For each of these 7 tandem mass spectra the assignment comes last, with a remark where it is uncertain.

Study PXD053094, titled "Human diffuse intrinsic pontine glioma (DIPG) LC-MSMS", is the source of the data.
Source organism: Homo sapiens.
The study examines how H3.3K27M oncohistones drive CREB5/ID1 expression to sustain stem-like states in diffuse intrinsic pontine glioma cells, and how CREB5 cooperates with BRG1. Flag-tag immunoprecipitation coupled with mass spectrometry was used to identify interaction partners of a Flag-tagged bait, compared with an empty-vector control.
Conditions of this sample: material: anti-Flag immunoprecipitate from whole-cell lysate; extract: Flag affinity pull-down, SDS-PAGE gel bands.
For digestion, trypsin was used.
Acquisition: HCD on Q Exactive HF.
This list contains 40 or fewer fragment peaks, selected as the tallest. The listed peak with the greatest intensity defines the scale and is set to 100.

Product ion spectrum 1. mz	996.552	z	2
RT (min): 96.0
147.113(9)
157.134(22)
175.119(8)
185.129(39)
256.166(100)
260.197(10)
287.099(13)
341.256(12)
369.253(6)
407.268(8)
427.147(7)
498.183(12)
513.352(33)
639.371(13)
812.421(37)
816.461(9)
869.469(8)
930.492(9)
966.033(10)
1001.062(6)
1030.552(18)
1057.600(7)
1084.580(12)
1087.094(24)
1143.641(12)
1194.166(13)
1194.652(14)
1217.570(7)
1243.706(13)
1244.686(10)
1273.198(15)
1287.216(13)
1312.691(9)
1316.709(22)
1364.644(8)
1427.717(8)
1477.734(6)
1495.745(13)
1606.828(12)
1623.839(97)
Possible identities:
1. AIAIPVDLDSQVNNLFLK and a sodium ion in place of a proton (+21.982 Da), position not fixed by the fragments: 0.90
Organism: Homo sapiens
Fragment ions:
mz,ion
147.11,y1
157.13,a2
185.13,b2
256.17,b3
260.20,y2
341.26,a4
369.25,b4
407.27,y3
812.42,y14²⁺
930.49,b9
1312.69,y11
1427.72,y12
1623.84,y14

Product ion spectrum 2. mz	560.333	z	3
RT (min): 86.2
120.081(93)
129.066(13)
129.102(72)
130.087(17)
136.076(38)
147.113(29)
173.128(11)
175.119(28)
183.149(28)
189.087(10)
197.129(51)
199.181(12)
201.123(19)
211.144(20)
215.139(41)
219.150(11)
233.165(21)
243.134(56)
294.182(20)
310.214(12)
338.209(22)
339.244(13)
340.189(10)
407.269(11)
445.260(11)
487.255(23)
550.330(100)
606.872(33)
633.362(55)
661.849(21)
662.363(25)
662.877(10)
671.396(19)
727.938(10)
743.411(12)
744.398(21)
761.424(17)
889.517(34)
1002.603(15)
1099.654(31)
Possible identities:
1. (-18.01)-EIIELPLKQPELFK: 0.70
Fragment ions:
mz,ion
120.08,F immonium
129.10,y1-H2O
130.09,y1-NH3
147.11,y1
183.15,int LP-CO
197.13,a2
211.14,int LP
215.14,int IE-CO
243.13,int IE
294.18,y2
310.21,a3
338.21,b3
340.19,int ELP
407.27,y3
445.26,y7²⁺
487.26,int PELF
550.33,y9²⁺
606.87,y10²⁺
633.36,y5
662.88,y11-NH3²⁺
671.40,y11²⁺
727.94,y12²⁺
743.41,y6-H2O
744.40,y6-NH3
761.42,y6
889.52,y7
1002.60,y8
1099.65,y9

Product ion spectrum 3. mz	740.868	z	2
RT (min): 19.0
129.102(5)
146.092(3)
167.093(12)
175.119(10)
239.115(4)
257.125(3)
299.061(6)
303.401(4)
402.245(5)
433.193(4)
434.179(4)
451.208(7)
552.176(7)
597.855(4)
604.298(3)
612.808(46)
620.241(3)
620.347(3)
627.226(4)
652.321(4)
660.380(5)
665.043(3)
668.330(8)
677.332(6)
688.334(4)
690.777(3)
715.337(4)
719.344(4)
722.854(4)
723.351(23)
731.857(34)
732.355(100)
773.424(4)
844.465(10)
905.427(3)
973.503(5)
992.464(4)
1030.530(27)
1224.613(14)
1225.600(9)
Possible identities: not identified

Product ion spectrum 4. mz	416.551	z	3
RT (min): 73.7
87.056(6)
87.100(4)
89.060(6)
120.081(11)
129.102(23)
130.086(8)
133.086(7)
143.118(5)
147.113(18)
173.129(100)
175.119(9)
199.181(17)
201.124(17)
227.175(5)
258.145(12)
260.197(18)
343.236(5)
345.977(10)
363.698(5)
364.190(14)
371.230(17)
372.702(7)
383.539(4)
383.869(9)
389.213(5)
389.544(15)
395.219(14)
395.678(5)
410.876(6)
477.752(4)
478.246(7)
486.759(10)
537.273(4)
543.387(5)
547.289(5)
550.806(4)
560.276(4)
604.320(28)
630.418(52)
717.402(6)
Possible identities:
1. M(+15.99)KLDYILGLK, carrying a calcium ion in place of two protons (+37.947 Da) at an undetermined site: 0.90
Organism: Homo sapiens
Fragment ions:
mz,ion
129.10,y1-H2O
130.09,y1-NH3
147.11,y1
260.20,y2
395.22,prec-CH4SO³⁺
410.88,prec-NH3³⁺
477.75,y8-H2O²⁺
478.25,y8-NH3²⁺
486.76,y8²⁺
543.39,y5
550.81,y9²⁺

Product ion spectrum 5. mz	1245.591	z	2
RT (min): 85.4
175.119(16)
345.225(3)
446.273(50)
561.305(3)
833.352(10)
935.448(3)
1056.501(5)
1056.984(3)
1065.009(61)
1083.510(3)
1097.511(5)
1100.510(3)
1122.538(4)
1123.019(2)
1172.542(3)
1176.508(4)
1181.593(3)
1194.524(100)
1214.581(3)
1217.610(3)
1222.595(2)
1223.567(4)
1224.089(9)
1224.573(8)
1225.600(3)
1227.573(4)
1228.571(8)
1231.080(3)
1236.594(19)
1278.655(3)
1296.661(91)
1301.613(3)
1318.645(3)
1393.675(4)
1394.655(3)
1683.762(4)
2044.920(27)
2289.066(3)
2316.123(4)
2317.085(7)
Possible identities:
1. FVDGLMIHSGDPVNYYVDTAVR + a sodium ion in place of a proton (+21.982 Da) (site open): 0.40
Fragment ions:
mz,ion
175.12,y1
345.23,y3
446.27,y4
561.31,y5
935.45,b8
1083.51,y9-NH3
1176.51,b11-H2O
1181.59,y10-H2O
1194.52,b11
1236.59,prec-H2O²⁺
1278.66,y11-H2O
1296.66,y11
1393.68,y12-H2O
1394.66,y12-NH3
2044.92,b18

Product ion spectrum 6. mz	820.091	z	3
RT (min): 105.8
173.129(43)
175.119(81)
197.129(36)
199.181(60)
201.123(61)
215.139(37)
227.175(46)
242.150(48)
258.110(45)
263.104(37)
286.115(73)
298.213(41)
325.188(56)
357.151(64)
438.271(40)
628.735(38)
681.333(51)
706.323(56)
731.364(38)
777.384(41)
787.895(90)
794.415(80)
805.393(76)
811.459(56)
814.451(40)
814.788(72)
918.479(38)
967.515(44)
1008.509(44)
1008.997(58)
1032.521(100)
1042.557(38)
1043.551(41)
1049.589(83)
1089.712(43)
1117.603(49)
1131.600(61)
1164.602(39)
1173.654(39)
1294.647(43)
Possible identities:
1. (+57.02)-NNAPVQILQEYVNLVEDVDTK: 0.70
Fragment ions:
mz,ion
286.12,b2
325.19,int PVQ
357.15,b3
438.27,int PVQI
681.33,b6
706.32,y6
777.38,b7-NH3
794.42,b7
805.39,y7
918.48,y8
1032.52,y9
1042.56,y18-H2O²⁺
1131.60,y10
1164.60,b10
1294.65,y11

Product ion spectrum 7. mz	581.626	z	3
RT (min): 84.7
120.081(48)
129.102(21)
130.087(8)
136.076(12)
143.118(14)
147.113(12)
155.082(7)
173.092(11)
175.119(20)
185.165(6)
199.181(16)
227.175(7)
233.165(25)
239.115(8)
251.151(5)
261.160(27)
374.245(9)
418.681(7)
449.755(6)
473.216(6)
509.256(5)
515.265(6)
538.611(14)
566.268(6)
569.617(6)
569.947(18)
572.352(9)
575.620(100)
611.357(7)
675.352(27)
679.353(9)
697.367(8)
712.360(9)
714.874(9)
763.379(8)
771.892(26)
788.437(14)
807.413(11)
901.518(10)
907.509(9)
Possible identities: no peptide assigned